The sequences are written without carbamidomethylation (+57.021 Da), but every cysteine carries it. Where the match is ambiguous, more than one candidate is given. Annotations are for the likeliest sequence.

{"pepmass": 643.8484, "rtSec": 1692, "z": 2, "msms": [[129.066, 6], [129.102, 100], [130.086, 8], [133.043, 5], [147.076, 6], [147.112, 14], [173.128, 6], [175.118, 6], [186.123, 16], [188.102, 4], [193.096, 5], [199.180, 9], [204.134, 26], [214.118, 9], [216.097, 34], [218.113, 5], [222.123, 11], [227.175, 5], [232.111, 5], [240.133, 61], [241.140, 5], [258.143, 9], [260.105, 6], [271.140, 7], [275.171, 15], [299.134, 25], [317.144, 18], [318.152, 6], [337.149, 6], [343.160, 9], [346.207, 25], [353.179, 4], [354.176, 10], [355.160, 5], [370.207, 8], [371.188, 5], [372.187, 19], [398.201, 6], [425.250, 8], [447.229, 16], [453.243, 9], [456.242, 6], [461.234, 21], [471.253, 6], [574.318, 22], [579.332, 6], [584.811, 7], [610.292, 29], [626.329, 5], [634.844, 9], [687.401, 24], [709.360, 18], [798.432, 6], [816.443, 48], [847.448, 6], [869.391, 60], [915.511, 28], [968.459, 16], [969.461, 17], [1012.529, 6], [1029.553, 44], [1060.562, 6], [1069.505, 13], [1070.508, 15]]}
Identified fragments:
y1 +K: 147.112
y2 +G: 204.134
y3 +A: 275.171
y4 +A: 346.207
y5 +D: 461.234
y6 +I: 574.318
y7 +I: 687.401
y8 +E: 816.443
y9 +V: 915.511
y10 +N: 1029.553
y11++ +K: 579.332
b2 +EK: 258.143
b3 +N: 372.187
b4 +V: 471.253
b9: 1012.529
y1-H2O: 129.102
y1-NH3: 130.086
y2-H2O: 186.123
y8-H2O: 798.432
b2-H2O: 240.133
b3-H2O: 354.176
b3-NH3: 355.160
b4-H2O: 453.243
precursor-H2O++: 634.844
int(AG): 129.066
int(II-CO): 199.180
int(NV): 214.118
int(II): 227.175
int(NVE): 343.160
int(IDAA): 371.188
int(NVEI): 456.242
Rank 1: EKNVEIIDAAGK
Confidence in the match: secure, 99%
Explained intensity: 60%; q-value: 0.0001; Order not shown by the fragments: none
Probably mixed in: TNTVCVYGGTGR/2 at m/z 642.80, with y1 175.118, b2 216.097, b3 317.144, y5 447.229, y6 610.292, y7 709.360, y8 869.391, y9 968.459, y10 1069.505

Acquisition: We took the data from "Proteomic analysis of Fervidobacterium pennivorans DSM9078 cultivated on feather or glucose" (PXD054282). The sample analysed here came from Fervidobacterium pennivorans DSM 9078. Recorded for this sample: strain: DSM 9078; genome: CP003260. The peptides come from proteins digested with trypsin. Instrument = Orbitrap Exploris 480.